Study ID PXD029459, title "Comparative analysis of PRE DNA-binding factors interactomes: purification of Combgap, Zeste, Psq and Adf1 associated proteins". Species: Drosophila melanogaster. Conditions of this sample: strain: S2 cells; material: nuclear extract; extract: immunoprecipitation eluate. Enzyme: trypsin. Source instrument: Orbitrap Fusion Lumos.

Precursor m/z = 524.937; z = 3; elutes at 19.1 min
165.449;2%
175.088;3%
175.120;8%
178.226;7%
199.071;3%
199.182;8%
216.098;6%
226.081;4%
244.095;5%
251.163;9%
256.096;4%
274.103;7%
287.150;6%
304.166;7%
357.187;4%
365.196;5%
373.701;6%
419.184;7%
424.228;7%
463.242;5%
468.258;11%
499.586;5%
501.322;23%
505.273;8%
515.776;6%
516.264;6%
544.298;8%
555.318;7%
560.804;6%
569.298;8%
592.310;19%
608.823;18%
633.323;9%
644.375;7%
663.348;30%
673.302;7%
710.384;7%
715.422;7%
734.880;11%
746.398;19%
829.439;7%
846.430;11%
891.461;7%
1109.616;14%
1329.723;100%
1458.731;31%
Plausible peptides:
1. NELEDRDSLPTKR, 0.99
Explained intensity: 36% | Bond coverage: 5 of 12 | From protein: LD45860p (REG, Q9V3P3) | Position in protein: 68-80 | Species: Drosophila melanogaster
Assigned peaks:
165.449;2% [n/a]
175.088;3% [n/a]
175.120;8% [y1]
178.226;7% [n/a]
199.071;3% [n/a]
199.182;8% [n/a]
216.098;6% [a2]
226.081;4% [b2-H2O]
244.095;5% [b2]
251.163;9% [y4^2]
256.096;4% [n/a]
274.103;7% [n/a]
287.150;6% [n/a]
304.166;7% [n/a]
357.187;4% [n/a]
365.196;5% [n/a]
373.701;6% [n/a]
419.184;7% [n/a]
424.228;7% [n/a]
463.242;5% [n/a]
468.258;11% [n/a]
499.586;5% [n/a]
501.322;23% [y4]
505.273;8% [n/a]
515.776;6% [n/a]
516.264;6% [n/a]
544.298;8% [y9^2]
555.318;7% [n/a]
560.804;6% [n/a]
569.298;8% [n/a]
592.310;19% [n/a]
608.823;18% [y10^2]
633.323;9% [n/a]
644.375;7% [n/a]
663.348;30% [n/a]
673.302;7% [n/a]
710.384;7% [n/a]
715.422;7% [n/a]
734.880;11% [n/a]
746.398;19% [n/a]
829.439;7% [n/a]
846.430;11% [n/a]
891.461;7% [n/a]
1109.616;14% [n/a]
1329.723;100% [y11]
1458.731;31% [n/a]